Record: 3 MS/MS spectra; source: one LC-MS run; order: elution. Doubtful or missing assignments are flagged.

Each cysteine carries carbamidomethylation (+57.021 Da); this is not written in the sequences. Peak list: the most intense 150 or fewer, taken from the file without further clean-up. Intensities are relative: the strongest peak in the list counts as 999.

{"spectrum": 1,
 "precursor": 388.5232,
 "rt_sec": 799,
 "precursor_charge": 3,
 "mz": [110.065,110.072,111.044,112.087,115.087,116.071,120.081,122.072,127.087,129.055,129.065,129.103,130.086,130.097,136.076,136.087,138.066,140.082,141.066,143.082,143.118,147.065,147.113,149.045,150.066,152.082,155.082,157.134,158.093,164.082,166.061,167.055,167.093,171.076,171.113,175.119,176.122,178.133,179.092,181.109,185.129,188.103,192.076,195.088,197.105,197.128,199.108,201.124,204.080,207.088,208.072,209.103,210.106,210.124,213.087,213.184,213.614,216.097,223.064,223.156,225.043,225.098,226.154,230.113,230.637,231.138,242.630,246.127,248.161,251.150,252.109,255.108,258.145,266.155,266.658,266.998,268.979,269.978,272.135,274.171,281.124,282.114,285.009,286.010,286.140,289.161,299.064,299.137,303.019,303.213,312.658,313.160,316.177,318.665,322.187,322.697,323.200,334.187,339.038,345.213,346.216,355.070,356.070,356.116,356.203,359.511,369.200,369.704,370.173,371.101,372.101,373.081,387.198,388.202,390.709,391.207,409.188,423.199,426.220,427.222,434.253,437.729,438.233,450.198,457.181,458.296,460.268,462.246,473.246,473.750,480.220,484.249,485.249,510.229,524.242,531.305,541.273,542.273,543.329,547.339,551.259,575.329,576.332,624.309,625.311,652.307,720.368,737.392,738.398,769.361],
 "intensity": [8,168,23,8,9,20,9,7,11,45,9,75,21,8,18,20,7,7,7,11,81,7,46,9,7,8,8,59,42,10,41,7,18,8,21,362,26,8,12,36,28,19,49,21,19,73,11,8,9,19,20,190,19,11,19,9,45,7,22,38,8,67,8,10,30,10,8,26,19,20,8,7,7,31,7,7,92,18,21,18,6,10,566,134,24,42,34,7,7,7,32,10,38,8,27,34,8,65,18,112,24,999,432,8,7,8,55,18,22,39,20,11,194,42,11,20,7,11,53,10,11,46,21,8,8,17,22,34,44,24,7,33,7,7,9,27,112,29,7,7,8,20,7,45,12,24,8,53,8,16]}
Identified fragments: 175.119 (y1) | 289.161 (y2) | 426.220 (y3) | 213.614 (y3 2+) | 769.361 (y6) | 359.511 (y9 3+) | 225.098 (b2) | 510.229 (b5) | 158.093 (y1-NH3) | 272.135 (y2-NH3) | 409.188 (y3-NH3) | 318.665 (y5-H2O 2+) | 207.088 (b2-H2O) | 197.105 (a2) | 110.072 (imm H) | 112.087 (imm R-NH3) | 176.122 (y1 iso1) | 427.222 (y3 iso1)
Candidate sequences: {"SHGIDLDHNR": "very high"}
Error: -0.1 ppm | Backbone bonds with an ion: 7 of 9 | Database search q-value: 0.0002 | Residues the ladder does not order: G3-I4, L6-D7

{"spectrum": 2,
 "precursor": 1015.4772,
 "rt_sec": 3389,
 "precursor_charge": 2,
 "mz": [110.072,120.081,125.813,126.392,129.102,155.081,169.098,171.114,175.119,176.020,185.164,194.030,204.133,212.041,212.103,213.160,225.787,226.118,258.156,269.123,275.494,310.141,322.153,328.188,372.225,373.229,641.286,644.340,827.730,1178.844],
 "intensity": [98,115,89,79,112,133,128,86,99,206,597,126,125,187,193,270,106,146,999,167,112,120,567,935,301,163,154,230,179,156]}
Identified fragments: 175.119 (y1) | 322.153 (y2) | 213.160 (b2) | 328.188 (b3) | 258.156 (y2-CH4SO) | 641.286 (y5-CH4SO) | 185.164 (a2) | 212.103 (PGG internal) | 226.118 (APG internal) | 269.123 (PGGG internal) | 110.072 (imm H)
Candidate sequences: {"VLDAPGGGSVLVMEHMDM[Oxidation]R": "low"}

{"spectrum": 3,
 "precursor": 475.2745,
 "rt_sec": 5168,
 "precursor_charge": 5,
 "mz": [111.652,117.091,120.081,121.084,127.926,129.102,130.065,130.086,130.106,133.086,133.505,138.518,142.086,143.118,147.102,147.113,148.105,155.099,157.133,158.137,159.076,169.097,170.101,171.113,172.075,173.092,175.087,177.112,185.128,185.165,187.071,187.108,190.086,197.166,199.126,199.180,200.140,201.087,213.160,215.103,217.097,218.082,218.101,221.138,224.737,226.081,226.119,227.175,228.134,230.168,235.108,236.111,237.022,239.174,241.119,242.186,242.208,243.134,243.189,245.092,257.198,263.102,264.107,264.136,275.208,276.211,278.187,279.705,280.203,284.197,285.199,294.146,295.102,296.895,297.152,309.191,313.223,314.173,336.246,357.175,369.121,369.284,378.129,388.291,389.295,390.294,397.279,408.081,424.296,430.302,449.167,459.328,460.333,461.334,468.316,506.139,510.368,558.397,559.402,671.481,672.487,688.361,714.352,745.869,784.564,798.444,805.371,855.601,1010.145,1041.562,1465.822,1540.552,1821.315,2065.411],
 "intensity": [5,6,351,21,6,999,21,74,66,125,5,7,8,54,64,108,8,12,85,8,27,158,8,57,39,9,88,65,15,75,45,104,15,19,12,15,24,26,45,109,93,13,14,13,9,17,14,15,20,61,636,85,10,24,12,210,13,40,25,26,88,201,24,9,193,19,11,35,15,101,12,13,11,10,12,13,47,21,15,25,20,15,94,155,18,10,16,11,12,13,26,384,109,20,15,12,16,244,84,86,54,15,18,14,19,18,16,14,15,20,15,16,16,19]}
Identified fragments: 147.113 (y1) | 275.208 (y2) | 388.291 (y3) | 459.328 (y4) | 230.168 (y4 2+) | 558.397 (y5) | 279.705 (y5 2+) | 671.481 (y6) | 336.246 (y6 2+) | 227.175 (b2) | 129.102 (y1-H2O) | 130.086 (y1-NH3) | 257.198 (y2-H2O) | 199.180 (a2) | 284.197 (LVA internal) | 313.223 (ALK internal) | 314.173 (EAL internal) | 397.279 (LVAL internal) | 130.106 (y1-H2O iso1) | 276.211 (y2 iso1) | 280.203 (y5 2+ iso1) | 285.199 (LVA internal iso1) | 389.295 (y3 iso1) | 460.333 (y4 iso1) | 461.334 (y4 iso2) | 559.402 (y5 iso1) | 672.487 (y6 iso1)
Candidate sequences: {"LITEALSVSQERVGMSLVALKK": "high"}
Error: -6.2 ppm | Backbone bonds with an ion: 7 of 21 | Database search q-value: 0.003 | Residues the ladder does not order: T3-S16

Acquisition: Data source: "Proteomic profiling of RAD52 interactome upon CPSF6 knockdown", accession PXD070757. This sample is of Homo sapiens origin. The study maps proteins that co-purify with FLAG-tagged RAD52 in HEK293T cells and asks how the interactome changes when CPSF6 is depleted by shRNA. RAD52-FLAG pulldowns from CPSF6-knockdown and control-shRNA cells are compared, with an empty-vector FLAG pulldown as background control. Sample details: strain: HEK293T; material: cells; genotype: control shRNA; extract: anti-FLAG immunoprecipitation. The proteins were cleaved with trypsin. The instrument in this experiment was Q Exactive; ions were fragmented by HCD.